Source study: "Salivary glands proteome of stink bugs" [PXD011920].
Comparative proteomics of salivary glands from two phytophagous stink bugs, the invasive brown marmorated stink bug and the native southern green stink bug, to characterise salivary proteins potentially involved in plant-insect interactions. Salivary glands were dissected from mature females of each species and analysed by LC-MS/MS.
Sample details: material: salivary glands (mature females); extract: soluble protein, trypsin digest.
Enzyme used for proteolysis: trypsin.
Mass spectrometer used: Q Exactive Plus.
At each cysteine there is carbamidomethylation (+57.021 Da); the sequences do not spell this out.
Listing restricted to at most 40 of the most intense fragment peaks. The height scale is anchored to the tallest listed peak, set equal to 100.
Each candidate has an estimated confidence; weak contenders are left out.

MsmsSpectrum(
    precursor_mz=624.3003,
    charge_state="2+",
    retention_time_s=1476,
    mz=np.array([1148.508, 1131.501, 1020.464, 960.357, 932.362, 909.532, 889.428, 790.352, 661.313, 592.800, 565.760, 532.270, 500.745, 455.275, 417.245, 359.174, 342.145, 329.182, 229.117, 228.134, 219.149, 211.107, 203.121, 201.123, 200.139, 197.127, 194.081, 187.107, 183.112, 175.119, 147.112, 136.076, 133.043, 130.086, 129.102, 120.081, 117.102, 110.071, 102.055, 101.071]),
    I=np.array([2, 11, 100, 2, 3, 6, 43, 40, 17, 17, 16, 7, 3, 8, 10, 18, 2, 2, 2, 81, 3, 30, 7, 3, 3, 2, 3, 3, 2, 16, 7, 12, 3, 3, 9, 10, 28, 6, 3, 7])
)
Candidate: VQMVEEDLER - 99%
Matched intensity: 75% | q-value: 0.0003 | Neutral mass: 1246.586 Da | Residues the ladder does not order: V1-Q2, L8-E9
Fragment ions: 101.071 imm Q | 102.055 imm E | 175.119 y1 | 200.139 a2 | 201.123 int. VE-CO | 211.107 b2-NH3 | 228.134 b2 | 229.117 int. VE | 342.145 b3-NH3 | 359.174 b3 | 417.245 y3 | 532.270 y4 | 565.760 y9-H2O 2+ | 661.313 y5 | 790.352 y6 | 889.428 y7 | 1020.464 y8 | 1131.501 y9-NH3